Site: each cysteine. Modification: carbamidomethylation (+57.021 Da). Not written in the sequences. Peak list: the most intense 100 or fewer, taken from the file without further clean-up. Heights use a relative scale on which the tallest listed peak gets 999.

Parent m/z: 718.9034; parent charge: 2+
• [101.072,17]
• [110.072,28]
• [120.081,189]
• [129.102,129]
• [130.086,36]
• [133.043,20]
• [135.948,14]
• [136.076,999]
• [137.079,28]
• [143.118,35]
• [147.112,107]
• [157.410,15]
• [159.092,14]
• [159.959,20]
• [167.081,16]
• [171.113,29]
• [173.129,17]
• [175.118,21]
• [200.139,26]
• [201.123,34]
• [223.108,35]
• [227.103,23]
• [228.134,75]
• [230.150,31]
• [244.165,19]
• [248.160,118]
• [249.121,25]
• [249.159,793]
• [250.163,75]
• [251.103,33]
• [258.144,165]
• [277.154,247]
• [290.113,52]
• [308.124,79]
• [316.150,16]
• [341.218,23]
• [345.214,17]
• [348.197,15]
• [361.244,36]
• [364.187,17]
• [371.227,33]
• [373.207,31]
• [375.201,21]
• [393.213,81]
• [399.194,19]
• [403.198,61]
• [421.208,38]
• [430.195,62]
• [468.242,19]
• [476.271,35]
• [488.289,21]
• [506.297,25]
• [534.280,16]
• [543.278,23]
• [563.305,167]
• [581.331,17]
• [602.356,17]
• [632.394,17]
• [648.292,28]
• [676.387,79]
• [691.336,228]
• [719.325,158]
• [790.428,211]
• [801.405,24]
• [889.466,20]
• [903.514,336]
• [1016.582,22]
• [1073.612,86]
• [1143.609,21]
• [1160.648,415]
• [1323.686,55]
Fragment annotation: 129.102: y1-H2O; 130.086: y1-NH3; 136.076: immonium Y; 137.079: immonium Y 13C; 143.118: internal GI-CO; 147.112: y1; 171.113: internal GI; 173.129: internal LS-CO; 200.139: internal LN-CO; 201.123: internal LS; 223.108: internal YS-CO; 228.134: internal LN; 230.150: y2-H2O; 248.160: y2; 249.159: a2; 250.163: a2 13C; 251.103: internal YS; 258.144: internal SGI; 277.154: b2; 290.113: internal YSG-H2O; 308.124: internal YSG; 316.150: internal LSD; 341.218: internal ILN; 361.244: y3; 364.187: b3; 371.227: internal SGIL; 393.213: a4; 403.198: b4-H2O; 421.208: b4; 430.195: internal NLSD; 476.271: y4; 563.305: y5; 676.387: y6; 790.428: y7; 903.514: y8; 1073.612: y10; 1160.648: y11
Rank 1: IYSGILNLSDITK
Chance of being right: 99%
Alternatives: none
PTMs: none; Formula: C65H109N15O21; Calculated mass: 1435.7922 Da; Explained intensity: 80%; Cleavages seen: 11 of 12; Source protein: Plasma kallikrein (KLKB1, P03952); Protein positions: 447-459; Taxon: Homo sapiens; Observed mass: 1435.792 Da; Residues the ladder does not order: I1-Y2

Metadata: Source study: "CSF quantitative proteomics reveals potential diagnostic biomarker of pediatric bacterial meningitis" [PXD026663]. In terms of species, the sample is from Homo sapiens. The sample: material: cerebrospinal fluid. Digestion: trypsin. Data were collected on Q Exactive. Fragment m/z values are singly charged equivalents where a charge could be assigned, and as recorded otherwise.